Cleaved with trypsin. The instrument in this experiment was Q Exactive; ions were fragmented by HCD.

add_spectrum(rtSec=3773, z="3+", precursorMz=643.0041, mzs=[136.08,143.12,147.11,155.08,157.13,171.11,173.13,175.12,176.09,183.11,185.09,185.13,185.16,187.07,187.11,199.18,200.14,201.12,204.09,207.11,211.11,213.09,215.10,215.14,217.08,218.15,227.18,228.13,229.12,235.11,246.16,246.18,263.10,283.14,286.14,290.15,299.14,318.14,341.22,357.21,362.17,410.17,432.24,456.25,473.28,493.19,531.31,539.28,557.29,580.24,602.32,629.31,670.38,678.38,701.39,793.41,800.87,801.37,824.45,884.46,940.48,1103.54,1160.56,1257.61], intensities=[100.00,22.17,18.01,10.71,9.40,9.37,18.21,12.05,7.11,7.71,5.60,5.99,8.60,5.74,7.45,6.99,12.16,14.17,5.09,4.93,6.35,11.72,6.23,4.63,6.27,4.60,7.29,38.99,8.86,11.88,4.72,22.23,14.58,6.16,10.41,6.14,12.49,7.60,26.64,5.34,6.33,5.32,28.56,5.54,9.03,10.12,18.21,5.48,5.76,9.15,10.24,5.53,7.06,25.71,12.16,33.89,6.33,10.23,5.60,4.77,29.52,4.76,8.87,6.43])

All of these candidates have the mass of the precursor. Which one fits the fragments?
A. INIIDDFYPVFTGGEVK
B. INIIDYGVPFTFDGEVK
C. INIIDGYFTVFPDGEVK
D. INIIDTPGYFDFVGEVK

Pick D, INIIDTPGYFDFVGEVK. b and y ions with a match: 5 for A, 5 for B, 5 for C and 15 for D.

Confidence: 0.99
Peak identities: 136.08 = immonium Y | 147.11 = y1 | 155.08 = PG internal | 187.07 = GE internal | 199.18 = II-CO internal | 200.14 = a2 | 201.12 = ID-CO internal | 211.11 = b2-NH3 | 217.08 = DT internal | 227.18 = II internal | 228.13 = b2 | 229.12 = ID internal | 235.11 = FD-CO internal | 246.18 = y2 | 263.10 = FD internal | 286.14 = VGE internal | 318.14 = PGY internal | 341.22 = b3 | 357.21 = y3-H2O | 362.17 = DFV internal | 410.17 = FDF internal | 432.24 = y4 | 456.25 = NIID internal | 531.31 = y5 | 580.24 = PGYFD internal | 629.31 = y11++ | 670.38 = b6 | 678.38 = y6 | 793.41 = y7 | 824.45 = b8 | 940.48 = y8 | 1103.54 = y9 | 1160.56 = y10 | 1257.61 = y11